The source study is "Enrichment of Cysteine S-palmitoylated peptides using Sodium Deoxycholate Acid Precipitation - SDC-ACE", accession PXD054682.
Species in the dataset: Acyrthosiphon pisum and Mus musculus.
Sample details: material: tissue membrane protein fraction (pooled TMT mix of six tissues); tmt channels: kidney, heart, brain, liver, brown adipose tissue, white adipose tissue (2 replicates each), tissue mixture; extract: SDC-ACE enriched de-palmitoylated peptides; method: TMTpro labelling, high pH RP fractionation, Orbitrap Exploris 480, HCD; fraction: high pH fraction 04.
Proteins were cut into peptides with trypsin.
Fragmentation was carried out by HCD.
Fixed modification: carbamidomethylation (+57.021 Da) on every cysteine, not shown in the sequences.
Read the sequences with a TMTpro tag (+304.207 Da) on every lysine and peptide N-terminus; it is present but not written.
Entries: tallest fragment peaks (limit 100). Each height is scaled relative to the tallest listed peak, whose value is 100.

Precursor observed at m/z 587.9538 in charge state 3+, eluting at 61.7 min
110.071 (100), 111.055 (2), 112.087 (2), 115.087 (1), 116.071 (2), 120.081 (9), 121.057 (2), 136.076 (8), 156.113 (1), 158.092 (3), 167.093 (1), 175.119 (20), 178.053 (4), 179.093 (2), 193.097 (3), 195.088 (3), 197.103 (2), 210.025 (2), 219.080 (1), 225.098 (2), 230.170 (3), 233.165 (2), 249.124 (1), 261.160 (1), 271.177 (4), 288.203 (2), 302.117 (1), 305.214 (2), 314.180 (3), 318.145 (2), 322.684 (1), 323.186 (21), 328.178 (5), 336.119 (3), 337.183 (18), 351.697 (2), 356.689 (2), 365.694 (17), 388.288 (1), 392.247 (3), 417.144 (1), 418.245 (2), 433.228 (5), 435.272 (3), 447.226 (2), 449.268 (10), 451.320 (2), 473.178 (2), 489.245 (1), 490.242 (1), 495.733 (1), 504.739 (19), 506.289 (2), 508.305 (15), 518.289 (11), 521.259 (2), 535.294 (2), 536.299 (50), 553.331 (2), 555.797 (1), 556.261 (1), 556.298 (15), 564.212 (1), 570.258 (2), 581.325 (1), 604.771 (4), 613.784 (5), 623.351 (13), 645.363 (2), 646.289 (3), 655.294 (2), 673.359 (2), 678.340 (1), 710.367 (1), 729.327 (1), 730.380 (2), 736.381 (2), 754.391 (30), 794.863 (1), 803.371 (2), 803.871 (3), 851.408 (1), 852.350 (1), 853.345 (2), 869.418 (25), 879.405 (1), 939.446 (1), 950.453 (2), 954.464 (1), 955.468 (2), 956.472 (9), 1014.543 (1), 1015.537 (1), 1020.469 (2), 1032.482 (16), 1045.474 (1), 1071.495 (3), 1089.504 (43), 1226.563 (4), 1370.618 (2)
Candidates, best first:
  SGSHGYDMSTFIR | 0.90
PTMs: only the fixed ones | Elemental formula: C70[13C]7H117N19[15N]2O24S | Precursor error: -4.6 ppm | Cleavages seen: 11 of 12 | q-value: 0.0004 | Source protein: Clathrin coat assembly protein AP180 (Snap91, Q61548) | Protein positions: 113-125 | Species: Mus musculus | Neutral mass: 1760.840 Da | Stretches of unproven order: S9-T10
Annotated peaks: 175.119 is y(1); 288.203 is y(2); 435.272 is y(3); 623.351 is y(5); 754.391 is y(6); 869.418 is y(7); 1032.482 is y(8); 1089.504 is y(9); 1370.618 is y(12); 392.247 is b(1); 449.268 is b(2); 536.299 is b(3); 673.359 is b(4); 337.183 is b(4)²⁺; 730.380 is b(5); 365.694 is b(5)²⁺; 447.226 is b(6)²⁺; 504.739 is b(7)²⁺; 570.258 is b(8)²⁺; 158.092 is y(1)-NH3; 271.177 is y(2)-NH3; 418.245 is y(3)-NH3; 736.381 is y(6)-H2O; 851.408 is y(7)-H2O; 1071.495 is y(9)-H2O; 518.289 is b(3)-H2O; 328.178 is b(4)-H2O²⁺; 356.689 is b(5)-H2O²⁺; 495.733 is b(7)-H2O²⁺; 604.771 is b(9)-H2O²⁺; 655.294 is b(10)-H2O²⁺; 508.305 is a(3); 645.363 is a(4); 167.093 is int(HG-CO); 195.088 is int(HG); 197.103 is int(SH-CO); 219.080 is int(MS); 225.098 is int(SH); 233.165 is int(FI-CO); 249.124 is int(TF); 261.160 is int(FI); 336.119 is int(GYD); 473.178 is int(HGYD); 110.071 is immonium H; 112.087 is immonium R-NH3; 120.081 is immonium F; 136.076 is immonium Y; 305.214 is cleaved tag